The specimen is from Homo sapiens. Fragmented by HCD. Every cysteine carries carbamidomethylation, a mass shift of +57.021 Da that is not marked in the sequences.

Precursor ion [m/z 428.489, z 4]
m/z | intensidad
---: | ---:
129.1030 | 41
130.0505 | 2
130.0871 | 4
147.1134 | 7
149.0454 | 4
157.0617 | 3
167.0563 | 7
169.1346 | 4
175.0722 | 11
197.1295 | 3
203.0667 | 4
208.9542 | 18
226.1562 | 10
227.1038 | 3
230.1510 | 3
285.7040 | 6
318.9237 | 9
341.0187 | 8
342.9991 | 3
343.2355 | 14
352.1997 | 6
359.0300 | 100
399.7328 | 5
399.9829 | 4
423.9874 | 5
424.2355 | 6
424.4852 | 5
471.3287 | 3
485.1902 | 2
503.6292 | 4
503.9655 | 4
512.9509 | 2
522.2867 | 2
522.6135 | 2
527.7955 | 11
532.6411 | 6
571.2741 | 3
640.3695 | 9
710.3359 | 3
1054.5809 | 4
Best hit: DSTKPKPEEEVKPVK, confident
Modified residues: none | Molecular formula: C75H127N19O26 | Calculated mass: 1709.9200 Da | Explained intensity: 48% | Protein: BRO1 domain-containing protein BROX (BROX, Q5VW32) | Species: Homo sapiens | Precursor neutral mass: 1709.927 Da
Peak labels: y1-H2O+ at 129.1030, y1-NH3+ at 130.0871, y1+ at 147.1134, a2+ at 175.0722, b2+ at 203.0667, y5++ at 285.7040, y3+ at 343.2355, y9+++ at 352.1997, y14++++ at 399.7328, y14++++ iso1 at 399.9829, p-H2O++++ at 423.9874, p-NH3++++ at 424.2355, p-NH3++++ iso1 at 424.4852, y4+ at 471.3287, int. PEEE at 485.1902, y13+++ at 503.6292, y13+++ iso1 at 503.9655, b14+++ at 522.2867, y9++ at 527.7955, y14+++ at 532.6411, b10++ at 571.2741, y11++ at 640.3695, int. PKPEEE at 710.3359, y9+ at 1054.5809